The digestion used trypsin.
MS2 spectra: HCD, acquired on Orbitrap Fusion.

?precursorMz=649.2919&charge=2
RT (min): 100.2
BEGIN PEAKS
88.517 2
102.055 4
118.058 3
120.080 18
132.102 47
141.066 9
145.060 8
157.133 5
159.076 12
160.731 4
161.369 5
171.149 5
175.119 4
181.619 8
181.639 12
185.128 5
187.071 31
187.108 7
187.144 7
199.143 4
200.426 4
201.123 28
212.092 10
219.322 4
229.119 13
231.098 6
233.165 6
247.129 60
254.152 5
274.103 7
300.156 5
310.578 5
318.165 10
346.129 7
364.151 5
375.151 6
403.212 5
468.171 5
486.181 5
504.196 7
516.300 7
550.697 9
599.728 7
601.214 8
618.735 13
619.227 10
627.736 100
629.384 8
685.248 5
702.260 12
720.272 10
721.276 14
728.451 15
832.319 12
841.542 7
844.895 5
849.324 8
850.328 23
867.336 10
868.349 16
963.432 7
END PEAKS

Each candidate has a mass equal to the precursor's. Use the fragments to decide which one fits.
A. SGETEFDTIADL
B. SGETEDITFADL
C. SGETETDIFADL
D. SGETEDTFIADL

It is D, SGETEDTFIADL. Number of matched b and y ions: 8 for A, 8 for B, 8 for C and 10 for D.

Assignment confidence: confident, 99%
Labelled peaks: 247.129 y(2); 132.102 y(1); 120.080 imm. F; 229.119 y(2)-H2O; 702.260 b(7)-H2O; 720.272 b(7); 318.165 y(3); 619.227 b(6); 867.336 b(8); 849.324 b(8)-H2O; 145.060 b(2); 601.214 b(6)-H2O; 504.196 b(5); 274.103 b(3); 375.151 b(4); 486.181 b(5)-H2O; 364.151 int(DTF); 300.156 y(3)-H2O; 102.055 imm. E